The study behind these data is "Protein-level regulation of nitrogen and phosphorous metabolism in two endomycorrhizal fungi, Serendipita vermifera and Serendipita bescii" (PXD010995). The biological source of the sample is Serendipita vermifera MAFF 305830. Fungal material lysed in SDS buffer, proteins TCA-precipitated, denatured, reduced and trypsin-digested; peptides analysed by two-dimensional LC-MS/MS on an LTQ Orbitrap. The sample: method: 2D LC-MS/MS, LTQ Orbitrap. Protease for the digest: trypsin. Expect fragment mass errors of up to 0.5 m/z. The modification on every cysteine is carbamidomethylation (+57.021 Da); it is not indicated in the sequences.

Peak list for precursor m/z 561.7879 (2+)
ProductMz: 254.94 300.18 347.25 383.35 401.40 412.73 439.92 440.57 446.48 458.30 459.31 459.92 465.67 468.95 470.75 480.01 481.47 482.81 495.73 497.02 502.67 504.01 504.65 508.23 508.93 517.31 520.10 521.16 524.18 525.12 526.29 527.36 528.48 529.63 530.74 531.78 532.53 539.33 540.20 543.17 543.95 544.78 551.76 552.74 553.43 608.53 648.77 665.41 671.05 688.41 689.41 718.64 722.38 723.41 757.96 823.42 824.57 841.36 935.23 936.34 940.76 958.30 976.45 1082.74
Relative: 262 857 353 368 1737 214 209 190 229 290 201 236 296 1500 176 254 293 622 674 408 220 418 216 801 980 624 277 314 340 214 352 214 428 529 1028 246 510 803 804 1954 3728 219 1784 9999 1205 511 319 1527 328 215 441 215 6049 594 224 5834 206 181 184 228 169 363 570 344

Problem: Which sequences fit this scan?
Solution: DALTGGSSSTVK
Conf.: very high

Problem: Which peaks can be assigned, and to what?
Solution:
300.18 → b_3
347.25 → y_3
383.35 → b_4-H2O
401.40 → b_4
458.30 → b_5
468.95 → y_10++
552.74 → p-H2O++
665.41 → y_7
689.41 → b_8
722.38 → y_8
723.41 → y_8 iso1
823.42 → y_9
824.57 → y_9 iso1
976.45 → b_11

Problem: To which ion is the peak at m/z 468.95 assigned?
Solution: At m/z 468.95: y_10++, corresponding to the last 10 residues (LTGGSSSTVK), charge 2+.